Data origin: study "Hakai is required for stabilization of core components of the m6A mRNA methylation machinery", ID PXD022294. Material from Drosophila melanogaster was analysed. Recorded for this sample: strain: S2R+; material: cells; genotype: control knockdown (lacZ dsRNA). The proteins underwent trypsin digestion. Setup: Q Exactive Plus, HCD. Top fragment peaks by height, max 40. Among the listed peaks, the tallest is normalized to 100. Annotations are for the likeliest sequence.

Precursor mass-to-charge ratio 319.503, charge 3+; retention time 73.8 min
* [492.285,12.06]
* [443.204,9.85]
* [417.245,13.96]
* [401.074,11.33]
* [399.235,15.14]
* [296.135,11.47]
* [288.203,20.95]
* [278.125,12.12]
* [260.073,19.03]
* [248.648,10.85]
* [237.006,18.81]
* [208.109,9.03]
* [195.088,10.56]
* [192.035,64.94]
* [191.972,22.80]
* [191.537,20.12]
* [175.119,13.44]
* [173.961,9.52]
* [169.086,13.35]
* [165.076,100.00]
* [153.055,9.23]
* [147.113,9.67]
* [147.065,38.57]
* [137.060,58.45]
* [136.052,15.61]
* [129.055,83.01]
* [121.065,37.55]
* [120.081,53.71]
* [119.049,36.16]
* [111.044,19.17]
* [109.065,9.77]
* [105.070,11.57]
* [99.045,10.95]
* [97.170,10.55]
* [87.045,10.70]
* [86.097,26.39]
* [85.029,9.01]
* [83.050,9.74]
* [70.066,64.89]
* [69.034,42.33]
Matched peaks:
ion	m/z
y1	175.119
y2	288.203
y3	417.245
b2	195.088
b3	296.135
b4	443.204
y3-18	399.235
y4-18^2+	248.648
b3-18	278.125
P immonium	70.066
L/I immonium	86.097
F immonium	120.081
Match: GHTFPELR
Confidence in the match: 99%
Runners-up: none
Mods: none
Formula: C43H65N13O12
Share of listed intensity explained: 27%
Cleavages seen: 6 of 7
Observed mass: 955.487 Da
Order not shown by the fragments: G1-H2